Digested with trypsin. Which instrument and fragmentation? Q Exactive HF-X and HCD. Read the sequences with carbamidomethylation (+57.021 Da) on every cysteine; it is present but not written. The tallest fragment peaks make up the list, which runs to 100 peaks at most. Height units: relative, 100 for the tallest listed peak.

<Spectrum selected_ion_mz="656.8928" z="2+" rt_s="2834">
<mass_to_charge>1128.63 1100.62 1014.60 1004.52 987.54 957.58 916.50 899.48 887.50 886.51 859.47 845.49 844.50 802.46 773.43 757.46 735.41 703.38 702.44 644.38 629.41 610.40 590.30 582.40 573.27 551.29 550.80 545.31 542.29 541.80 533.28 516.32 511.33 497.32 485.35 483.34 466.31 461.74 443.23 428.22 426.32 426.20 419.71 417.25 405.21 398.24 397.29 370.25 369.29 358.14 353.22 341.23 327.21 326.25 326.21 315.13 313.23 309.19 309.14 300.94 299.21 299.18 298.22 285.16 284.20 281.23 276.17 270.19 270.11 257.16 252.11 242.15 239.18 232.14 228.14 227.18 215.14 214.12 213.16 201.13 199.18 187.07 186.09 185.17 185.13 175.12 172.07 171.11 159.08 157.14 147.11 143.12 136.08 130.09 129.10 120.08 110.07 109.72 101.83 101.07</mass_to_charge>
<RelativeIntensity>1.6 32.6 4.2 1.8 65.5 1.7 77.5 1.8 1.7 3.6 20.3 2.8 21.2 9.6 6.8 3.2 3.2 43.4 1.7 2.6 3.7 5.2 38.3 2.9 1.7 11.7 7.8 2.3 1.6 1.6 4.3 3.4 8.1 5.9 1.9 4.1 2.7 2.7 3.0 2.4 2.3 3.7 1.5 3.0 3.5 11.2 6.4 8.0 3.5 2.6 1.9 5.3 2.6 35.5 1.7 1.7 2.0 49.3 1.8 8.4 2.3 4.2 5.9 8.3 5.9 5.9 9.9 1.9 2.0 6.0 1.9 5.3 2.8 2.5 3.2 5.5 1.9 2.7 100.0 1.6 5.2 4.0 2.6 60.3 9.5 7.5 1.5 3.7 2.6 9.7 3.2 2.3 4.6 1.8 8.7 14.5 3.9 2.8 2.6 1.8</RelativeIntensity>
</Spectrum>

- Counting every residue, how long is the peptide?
  A total of 13 residues.

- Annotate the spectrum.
  y1 = 175.12; y2 = 276.17; y3 = 405.21; y4 = 533.28; y5 = 590.30; y6 = 703.38; y7 = 802.46; y8 = 859.47; y9 = 916.50; y10 = 987.54; y11 = 1100.62; b2 = 213.16; b3 = 326.25; b4 = 397.29; b6 = 511.33; b7 = 610.40; y5-NH3 = 573.27; a2 = 185.17; a4 = 369.29; a6 = 483.34; a7 = 582.40; internal-IG-CO = 143.12; internal-LA-CO = 157.14; internal-IG = 171.11; internal-LA = 185.13; internal-GQ = 186.09; internal-LL-CO = 199.18; internal-GGV = 214.12; internal-LL = 227.18; internal-LAG = 242.15; internal-GVI = 270.19; internal-AGGV = 285.16; internal-LLA = 298.22; internal-IGQ = 299.18; internal-GQE = 315.13; internal-GGVI = 327.21; internal-VIGQ = 398.24; internal-IGQE = 428.22; imm(Q) = 101.07

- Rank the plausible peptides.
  {"VLLAGGVIGQETR": 0.99}

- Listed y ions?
  y1, y2, y3, y4, y5, y6, y7, y8, y9, y10 and y11.

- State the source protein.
  Aspartyl/glutamyl-tRNA(Asn/Gln) amidotransferase subunit B (gatB, A0A1D2LXJ6, Brochothrix thermosphacta), residues 235 to 247.

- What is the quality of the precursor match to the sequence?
  The theoretical m/z is 656.8828, which gives an error of +15.2 ppm.